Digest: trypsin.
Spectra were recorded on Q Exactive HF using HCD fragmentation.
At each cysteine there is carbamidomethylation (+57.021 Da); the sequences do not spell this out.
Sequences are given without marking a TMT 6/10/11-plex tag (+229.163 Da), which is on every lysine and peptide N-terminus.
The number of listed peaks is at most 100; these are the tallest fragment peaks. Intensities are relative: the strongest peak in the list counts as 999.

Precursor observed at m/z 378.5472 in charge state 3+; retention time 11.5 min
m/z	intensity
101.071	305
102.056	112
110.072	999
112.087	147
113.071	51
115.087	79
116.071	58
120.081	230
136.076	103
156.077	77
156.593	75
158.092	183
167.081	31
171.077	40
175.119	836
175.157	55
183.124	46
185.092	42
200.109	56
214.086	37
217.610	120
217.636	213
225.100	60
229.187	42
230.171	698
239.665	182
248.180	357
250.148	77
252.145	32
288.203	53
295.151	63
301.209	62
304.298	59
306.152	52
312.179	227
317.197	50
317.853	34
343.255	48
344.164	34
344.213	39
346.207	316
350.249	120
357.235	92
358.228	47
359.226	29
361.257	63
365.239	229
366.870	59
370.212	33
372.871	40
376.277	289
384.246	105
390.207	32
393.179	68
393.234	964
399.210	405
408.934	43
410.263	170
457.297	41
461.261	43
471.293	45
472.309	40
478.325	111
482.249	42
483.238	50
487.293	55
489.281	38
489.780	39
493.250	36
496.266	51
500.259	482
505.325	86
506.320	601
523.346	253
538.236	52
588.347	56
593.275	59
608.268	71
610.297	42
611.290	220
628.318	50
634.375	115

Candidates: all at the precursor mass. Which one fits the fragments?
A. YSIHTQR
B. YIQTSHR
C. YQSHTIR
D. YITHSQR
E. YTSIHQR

Choice B, YIQTSHR.

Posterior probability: 99%
Marked peaks:
y1: 175.119
y2: 312.179
y2++: 156.593
y3: 399.210
y3++: 200.109
y4: 500.259
y5: 628.318
b1: 393.234
b2: 506.320
b3: 634.375
y1-NH3: 158.092
y2-NH3: 295.151
y4-H2O: 482.249
y5-NH3: 611.290
y5-NH3++: 306.152
a1: 365.239
a2: 478.325
prec-NH3+++: 372.871
internal SH: 225.100
Q immonium: 101.071
H immonium: 110.072
R-NH3 immonium: 112.087
Y immonium: 136.076
tag ion: 230.171